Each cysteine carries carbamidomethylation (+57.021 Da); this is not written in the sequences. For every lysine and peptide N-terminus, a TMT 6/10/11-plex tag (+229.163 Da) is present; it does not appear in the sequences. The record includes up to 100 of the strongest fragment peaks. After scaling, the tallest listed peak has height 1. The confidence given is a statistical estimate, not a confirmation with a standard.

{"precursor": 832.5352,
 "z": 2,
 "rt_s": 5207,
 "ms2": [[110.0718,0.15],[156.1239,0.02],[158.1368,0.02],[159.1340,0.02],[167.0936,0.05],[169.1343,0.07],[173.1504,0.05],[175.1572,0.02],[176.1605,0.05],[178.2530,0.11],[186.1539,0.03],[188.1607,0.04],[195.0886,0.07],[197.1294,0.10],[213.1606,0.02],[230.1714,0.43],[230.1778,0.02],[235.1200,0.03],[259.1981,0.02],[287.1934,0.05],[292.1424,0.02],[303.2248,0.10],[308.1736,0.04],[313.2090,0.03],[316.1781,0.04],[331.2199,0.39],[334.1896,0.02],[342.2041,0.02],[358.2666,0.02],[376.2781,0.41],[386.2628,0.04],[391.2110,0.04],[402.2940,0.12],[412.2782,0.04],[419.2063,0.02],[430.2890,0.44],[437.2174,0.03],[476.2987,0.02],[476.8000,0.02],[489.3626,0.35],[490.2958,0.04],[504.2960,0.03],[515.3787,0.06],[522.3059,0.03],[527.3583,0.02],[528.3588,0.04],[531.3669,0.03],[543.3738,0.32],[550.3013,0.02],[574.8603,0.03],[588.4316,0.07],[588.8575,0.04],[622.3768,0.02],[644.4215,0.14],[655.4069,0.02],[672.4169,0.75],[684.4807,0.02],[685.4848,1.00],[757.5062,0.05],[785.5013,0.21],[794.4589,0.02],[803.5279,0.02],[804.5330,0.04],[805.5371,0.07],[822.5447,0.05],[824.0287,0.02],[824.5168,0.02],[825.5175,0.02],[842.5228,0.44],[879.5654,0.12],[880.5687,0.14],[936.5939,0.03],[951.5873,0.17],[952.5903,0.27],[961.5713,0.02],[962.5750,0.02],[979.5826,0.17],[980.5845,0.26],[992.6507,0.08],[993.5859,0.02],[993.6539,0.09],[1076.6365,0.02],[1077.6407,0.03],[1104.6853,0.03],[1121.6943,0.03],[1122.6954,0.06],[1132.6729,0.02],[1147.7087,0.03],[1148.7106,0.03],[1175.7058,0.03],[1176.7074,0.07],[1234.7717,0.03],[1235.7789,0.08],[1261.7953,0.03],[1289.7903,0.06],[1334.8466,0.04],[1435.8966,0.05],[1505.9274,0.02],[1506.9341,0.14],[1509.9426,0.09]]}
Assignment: TVLEIGHPVIK
Chance of being right: 0.99
Next best: none in contention
Modified residues: only the fixed ones; Elemental formula: C72[13C]8H136N16[15N]2O19; Monoisotopic mass: 1663.0438 Da; Intensity explained: 73%; Backbone bonds with an ion: 10 of 10; From protein: UspA domain protein (Dhaf_0384, B8G1S8); Protein positions: 85-95; Species: Desulfitobacterium hafniense; Observed mass: 1663.056 Da; Order not shown by the fragments: none
Assigned peaks:
376.2781 → y1
489.3626 → y2
588.4316 → y3
685.4848 → y4
822.5447 → y5
879.5654 → y6
992.6507 → y7
1121.6943 → y8
1234.7717 → y9
331.2199 → b1
430.2890 → b2
543.3738 → b3
672.4169 → b4
785.5013 → b5
842.5228 → b6
979.5826 → b7
490.2958 → b7++
1076.6365 → b8
1175.7058 → b9
358.2666 → y1-H2O
412.2782 → b2-H2O
824.5168 → b6-H2O
961.5713 → b7-H2O
303.2248 → a1
402.2940 → a2
515.3787 → a3
644.4215 → a4
757.5062 → a5
951.5873 → a7
1147.7087 → a9
824.0287 → p-NH3++
167.0936 → int(GH-CO)
169.1343 → int(PV-CO)
195.0886 → int(GH)
197.1294 → int(PV)
213.1606 → int(VL)
235.1200 → int(HP)
292.1424 → int(GHP)
308.1736 → int(IGH)
334.1896 → int(HPV)
342.2041 → int(VLE)
391.2110 → int(GHPV)
437.2174 → int(EIGH)
110.0718 → Imm-H
230.1714 → whole tag
962.5750 → b7-H2O 13C
993.6539 → y7 13C
1148.7106 → a9 13C

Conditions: Species: Desulfitobacterium hafniense DCB-2. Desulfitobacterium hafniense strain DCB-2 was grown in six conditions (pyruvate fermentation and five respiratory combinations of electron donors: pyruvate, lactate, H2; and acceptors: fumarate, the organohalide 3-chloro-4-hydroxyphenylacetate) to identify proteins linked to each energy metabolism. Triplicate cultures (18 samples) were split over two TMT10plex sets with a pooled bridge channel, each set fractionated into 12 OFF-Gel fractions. The sample: strain: DCB-2; material: cells; extract: OFF-Gel peptide fraction; fraction: 09. Protein cleavage by trypsin. Instrument: Orbitrap Fusion Lumos, HCD.